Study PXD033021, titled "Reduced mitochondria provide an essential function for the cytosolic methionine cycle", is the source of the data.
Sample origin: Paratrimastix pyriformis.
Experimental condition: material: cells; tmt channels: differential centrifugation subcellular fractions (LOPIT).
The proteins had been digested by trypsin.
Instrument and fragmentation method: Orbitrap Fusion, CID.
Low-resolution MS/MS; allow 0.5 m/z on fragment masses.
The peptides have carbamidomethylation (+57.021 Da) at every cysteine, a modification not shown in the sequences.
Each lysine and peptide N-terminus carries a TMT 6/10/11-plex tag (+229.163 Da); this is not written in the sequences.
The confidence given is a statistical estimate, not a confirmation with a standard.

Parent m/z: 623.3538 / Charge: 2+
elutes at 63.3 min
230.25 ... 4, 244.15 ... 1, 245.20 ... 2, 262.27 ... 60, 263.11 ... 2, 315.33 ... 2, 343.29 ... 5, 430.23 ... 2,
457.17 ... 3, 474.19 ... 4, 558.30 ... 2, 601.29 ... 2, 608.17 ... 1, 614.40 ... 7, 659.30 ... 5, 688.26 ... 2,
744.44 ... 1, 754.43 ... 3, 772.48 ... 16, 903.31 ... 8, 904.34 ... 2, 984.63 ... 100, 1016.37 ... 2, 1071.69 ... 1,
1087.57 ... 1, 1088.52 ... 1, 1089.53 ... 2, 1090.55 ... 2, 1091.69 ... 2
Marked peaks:
y2 +SR 262.27
y4 +PD 474.19
y8 903.31
b1 +I 343.29
b3 +SQ 558.30
b4 +T 659.30
b5 +I 772.48
b7 +PD 984.63
y2-17 245.20
y4-17 457.17
b5-18 754.43
parent-18^2 614.40
y8 13C 904.34
Candidate: ISQTIPDSR, almost certain
Mods: only the fixed ones | Formula: C50[13C]4H93N14[15N]O18 | Calculated mass: 1244.6928 Da | Error: +0.2 ppm | Explained intensity: 89% | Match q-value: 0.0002 | Protein: Nudix hydrolase domain-containing protein (PAPYR_6204, A0ABQ8UFN4) | Protein positions: 41-49